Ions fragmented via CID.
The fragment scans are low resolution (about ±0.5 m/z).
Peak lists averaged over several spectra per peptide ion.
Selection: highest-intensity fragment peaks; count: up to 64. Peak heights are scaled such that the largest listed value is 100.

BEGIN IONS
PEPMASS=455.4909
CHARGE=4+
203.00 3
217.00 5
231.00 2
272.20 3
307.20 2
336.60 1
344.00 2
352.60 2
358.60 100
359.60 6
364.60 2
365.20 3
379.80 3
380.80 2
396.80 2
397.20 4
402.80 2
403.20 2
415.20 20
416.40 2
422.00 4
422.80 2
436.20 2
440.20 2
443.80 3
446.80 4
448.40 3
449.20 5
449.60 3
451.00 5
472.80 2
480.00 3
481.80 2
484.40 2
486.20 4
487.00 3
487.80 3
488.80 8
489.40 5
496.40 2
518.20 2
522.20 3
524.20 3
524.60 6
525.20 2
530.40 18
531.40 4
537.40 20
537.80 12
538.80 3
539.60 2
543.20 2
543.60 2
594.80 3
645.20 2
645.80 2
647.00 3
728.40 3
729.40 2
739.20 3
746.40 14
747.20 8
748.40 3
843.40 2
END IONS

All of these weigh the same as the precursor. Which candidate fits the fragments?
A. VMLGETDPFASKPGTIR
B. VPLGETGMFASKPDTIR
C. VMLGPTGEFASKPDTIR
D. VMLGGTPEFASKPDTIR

Candidate A, VMLGETDPFASKPGTIR. For the b and y ions, the match counts are 16 for A, 5 for B, 7 for C and 7 for D.

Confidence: high
What each peak is:
y10+++: 358.60
y8++: 415.20
y10++: 537.40
b5 or y15+++: 530.40
b7: 746.40
y9++: 488.80
y11++: 594.80
b2: 231.00